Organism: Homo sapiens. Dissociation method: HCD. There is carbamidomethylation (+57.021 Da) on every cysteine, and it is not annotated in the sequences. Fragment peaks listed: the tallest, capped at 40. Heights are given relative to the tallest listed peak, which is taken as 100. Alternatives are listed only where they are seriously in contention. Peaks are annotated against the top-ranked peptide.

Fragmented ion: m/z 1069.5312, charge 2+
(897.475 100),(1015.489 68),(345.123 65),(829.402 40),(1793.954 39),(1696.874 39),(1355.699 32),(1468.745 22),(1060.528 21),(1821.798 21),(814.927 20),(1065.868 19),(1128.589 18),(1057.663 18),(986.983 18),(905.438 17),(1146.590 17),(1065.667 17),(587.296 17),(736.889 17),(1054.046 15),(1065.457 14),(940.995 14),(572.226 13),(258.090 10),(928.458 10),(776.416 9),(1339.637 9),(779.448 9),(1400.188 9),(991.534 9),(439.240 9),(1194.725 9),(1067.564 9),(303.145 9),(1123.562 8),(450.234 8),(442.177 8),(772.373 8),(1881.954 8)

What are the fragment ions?
y4 450.23; y5 +H 587.30; y7 +GQ 772.37; y8 +G 829.40; y9 +V 928.46; y10 +S 1015.49; y11 +I 1128.59; y13 +NL 1355.70; y16 +PMI 1696.87; y17 +P 1793.95; y17^2 897.48; y18^2 +S 941.00; b2 +CP 258.09; b3 +S 345.12; b4 +P 442.18; b10 1123.56; b19^2 986.98; p-18^2 1060.53; int PPMI 439.24

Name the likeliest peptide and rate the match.
CPSPPMINLISVGGQHQGVF
Confidence in the match: secure, 99%

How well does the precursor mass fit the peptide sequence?
A theoretical m/z of 1069.5297 puts the error at +1.4 ppm.

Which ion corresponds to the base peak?
The peak at m/z 897.475 is y17^2: the last 17 residues (PPMINLISVGGQHQGVF), charge 2+.

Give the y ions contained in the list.
y4, y5, y7, y8, y9, y10, y11, y13, y16, y17 and y18.

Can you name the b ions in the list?
b2, b3, b4, b10 and b19.